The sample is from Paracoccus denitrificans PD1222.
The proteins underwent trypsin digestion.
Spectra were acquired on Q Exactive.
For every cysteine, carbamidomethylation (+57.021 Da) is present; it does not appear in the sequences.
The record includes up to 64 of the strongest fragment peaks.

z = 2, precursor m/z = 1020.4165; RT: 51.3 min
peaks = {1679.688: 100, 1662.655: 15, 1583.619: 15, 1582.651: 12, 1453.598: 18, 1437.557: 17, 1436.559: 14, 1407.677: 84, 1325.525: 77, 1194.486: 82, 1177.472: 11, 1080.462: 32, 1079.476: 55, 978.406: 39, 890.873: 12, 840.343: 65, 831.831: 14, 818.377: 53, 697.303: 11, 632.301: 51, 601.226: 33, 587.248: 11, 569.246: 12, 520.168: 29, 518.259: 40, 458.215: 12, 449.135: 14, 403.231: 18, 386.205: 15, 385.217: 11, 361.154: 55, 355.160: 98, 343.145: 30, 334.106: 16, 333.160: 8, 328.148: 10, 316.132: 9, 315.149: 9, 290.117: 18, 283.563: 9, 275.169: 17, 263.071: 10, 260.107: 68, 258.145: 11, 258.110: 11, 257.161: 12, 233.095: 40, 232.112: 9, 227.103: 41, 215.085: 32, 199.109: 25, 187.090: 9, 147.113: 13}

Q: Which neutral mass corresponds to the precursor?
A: From (m/z − 1.00728) × 2 we get 2038.818 Da.

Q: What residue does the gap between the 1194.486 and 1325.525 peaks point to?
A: The residue mass of methionine (M) is 131.040, which matches the gap of 131.039.

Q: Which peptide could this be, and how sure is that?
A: AGMTPEQMDTCWNDQQK [99%]

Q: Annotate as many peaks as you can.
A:
m/z 1679.688: y(13)
m/z 355.160: PEQ internal
m/z 1194.486: y(9)
m/z 1325.525: y(10)
m/z 260.107: b(3)
m/z 840.343: y(13) 2+
m/z 1079.476: y(8)
m/z 361.154: b(4)
m/z 818.377: y(6)
m/z 632.301: y(5)
m/z 227.103: PE internal
m/z 233.095: MT internal
m/z 518.259: y(4)
m/z 978.406: y(7)
m/z 601.226: PEQMD internal
m/z 215.085: MT-H2O internal
m/z 343.145: b(4)-H2O
m/z 199.109: TP internal
m/z 1453.598: y(11)
m/z 290.117: GMT internal
m/z 403.231: y(3)
m/z 275.169: y(2)
m/z 1437.557: y(11)-NH3 iso1
m/z 1662.655: y(13)-NH3
m/z 386.205: y(3)-NH3
m/z 1436.559: y(11)-NH3
m/z 831.831: y(13)-NH3 2+
m/z 147.113: y(1)
m/z 890.873: y(14) 2+
m/z 1582.651: y(12)
m/z 569.246: b(6)-H2O
m/z 458.215: b(5)
m/z 257.161: y(2)-H2O
m/z 258.110: EQ internal
m/z 258.145: y(2)-NH3
m/z 385.217: y(3)-H2O
m/z 1177.472: y(9)-NH3
m/z 587.248: b(6)
m/z 697.303: b(7)-H2O
m/z 328.148: TPE internal
m/z 232.112: a(3)
m/z 333.160: a(4)

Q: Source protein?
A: DSBA oxidoreductase (Pden_2095, A1B3U3), residues 154 to 170.

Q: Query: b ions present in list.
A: b3, b4, b5 and b6.

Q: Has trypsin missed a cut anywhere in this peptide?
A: No, none.

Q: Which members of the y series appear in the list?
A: y1, y2, y3, y4, y5, y6, y7, y8, y9, y10, y11, y12, y13 and y14.